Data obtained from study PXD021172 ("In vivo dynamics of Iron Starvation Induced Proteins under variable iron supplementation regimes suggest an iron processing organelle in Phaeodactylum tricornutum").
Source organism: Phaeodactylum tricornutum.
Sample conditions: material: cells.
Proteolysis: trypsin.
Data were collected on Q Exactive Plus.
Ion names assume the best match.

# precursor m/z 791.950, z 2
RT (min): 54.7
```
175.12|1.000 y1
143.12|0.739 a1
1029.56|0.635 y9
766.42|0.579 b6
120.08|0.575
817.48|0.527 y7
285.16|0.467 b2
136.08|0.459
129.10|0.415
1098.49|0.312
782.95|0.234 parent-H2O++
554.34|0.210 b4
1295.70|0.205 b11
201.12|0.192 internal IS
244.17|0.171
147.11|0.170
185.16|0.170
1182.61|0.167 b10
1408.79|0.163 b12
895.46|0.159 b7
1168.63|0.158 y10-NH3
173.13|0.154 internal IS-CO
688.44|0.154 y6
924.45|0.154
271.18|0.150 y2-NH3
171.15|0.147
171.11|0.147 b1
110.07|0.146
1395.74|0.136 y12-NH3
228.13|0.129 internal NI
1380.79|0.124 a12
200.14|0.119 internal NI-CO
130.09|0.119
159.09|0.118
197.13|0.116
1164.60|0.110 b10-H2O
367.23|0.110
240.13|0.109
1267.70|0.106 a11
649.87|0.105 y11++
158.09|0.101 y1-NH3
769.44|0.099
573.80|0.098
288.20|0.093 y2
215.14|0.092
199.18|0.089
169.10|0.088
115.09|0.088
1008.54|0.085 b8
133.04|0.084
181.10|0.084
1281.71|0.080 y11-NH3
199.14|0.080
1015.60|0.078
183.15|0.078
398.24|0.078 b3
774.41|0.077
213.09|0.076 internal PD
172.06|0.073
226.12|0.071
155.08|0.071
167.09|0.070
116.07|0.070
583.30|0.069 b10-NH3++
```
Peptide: [+57.0215]-INIRPDEISSIIR (prob. 80%)